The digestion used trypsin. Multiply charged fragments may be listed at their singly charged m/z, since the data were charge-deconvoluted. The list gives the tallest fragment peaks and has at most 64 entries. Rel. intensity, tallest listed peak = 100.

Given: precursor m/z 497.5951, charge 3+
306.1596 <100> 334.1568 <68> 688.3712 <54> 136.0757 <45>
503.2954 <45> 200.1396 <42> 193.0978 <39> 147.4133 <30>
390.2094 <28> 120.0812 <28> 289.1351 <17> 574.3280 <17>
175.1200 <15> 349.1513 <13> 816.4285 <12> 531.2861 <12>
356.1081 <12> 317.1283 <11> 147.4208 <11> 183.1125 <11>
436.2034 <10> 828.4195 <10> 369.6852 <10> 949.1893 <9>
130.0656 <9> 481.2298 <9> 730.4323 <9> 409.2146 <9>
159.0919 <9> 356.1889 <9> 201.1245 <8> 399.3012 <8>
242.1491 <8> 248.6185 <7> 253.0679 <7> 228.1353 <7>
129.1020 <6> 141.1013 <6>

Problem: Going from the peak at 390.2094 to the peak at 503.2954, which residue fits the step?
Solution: Spacing 113.0860 -> leucine or isoleucine (L/I), residue mass 113.0841.

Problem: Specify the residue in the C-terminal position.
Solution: Arginine (R).

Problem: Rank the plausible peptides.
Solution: GYQVNLQNALNTR (prob. 99%)

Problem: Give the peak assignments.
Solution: 136.0757 imm Y | 175.1200 y1 | 193.0978 a2 | 349.1513 b3 | 390.2094 y3 | 503.2954 y4 | 574.3280 y5 | 688.3712 y6 | 816.4285 y7

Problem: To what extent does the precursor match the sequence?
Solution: The computed m/z is 497.5952; the error is therefore -0.2 ppm.

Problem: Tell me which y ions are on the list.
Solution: y1, y3, y4, y5, y6 and y7.

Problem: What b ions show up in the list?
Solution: b3.

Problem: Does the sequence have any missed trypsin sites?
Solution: No missed sites.